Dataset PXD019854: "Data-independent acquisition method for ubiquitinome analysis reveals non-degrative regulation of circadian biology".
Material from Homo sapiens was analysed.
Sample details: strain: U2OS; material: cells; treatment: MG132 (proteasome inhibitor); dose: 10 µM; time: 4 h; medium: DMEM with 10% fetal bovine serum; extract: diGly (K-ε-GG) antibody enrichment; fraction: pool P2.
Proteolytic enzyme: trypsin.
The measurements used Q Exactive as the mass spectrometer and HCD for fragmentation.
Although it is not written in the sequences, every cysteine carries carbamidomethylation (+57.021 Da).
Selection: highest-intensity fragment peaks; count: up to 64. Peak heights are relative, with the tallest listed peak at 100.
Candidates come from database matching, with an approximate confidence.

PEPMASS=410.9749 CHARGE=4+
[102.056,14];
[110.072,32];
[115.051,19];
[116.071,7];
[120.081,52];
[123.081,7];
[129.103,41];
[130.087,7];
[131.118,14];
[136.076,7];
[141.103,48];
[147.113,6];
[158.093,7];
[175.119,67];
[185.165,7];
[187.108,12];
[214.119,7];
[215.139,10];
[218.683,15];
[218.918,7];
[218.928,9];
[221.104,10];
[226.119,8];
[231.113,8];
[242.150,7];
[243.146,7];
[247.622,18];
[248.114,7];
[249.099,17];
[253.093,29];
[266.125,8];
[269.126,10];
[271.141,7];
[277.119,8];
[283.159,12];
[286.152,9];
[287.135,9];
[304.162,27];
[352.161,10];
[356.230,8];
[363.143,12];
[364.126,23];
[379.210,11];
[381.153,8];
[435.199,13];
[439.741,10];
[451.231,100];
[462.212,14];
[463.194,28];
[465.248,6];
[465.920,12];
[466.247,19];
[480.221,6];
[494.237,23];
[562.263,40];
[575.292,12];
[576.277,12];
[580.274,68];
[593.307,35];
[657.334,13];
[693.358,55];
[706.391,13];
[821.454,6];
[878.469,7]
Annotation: {"175.12": "y(1)", "304.16": "y(2)", "451.23": "y(3)", "226.12": "y(3)^2", "580.27": "y(4)", "693.36": "y(5)", "242.15": "b(2)", "379.21": "b(3)", "494.24": "b(4)", "247.62": "b(4)^2", "593.31": "b(5)", "706.39": "b(6)", "158.09": "y(1)-NH3", "286.15": "y(2)-H2O", "287.14": "y(2)-NH3", "562.26": "y(4)-H2O", "575.29": "b(5)-H2O", "576.28": "b(5)-NH3", "253.09": "internal HD", "266.13": "internal QH", "277.12": "internal EF", "352.16": "internal HDV", "356.23": "internal LK[+114.0429]", "381.15": "internal QHD", "465.25": "internal HDVL", "480.22": "internal QHDV", "102.06": "E immonium", "110.07": "H immonium", "120.08": "F immonium"}
Putative peptide: LQHDVLK[+114.0429]LEFER
How sure: near certain
Competing matches: -
Mods: a diglycine remnant of ubiquitin on K7; Molecular formula: C73H117N21O22; Monoisotopic mass: 1639.8682 Da; Precursor mass error: +1.4 ppm; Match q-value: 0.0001; Measured neutral mass: 1639.870 Da; Order taken from the database: L1-Q2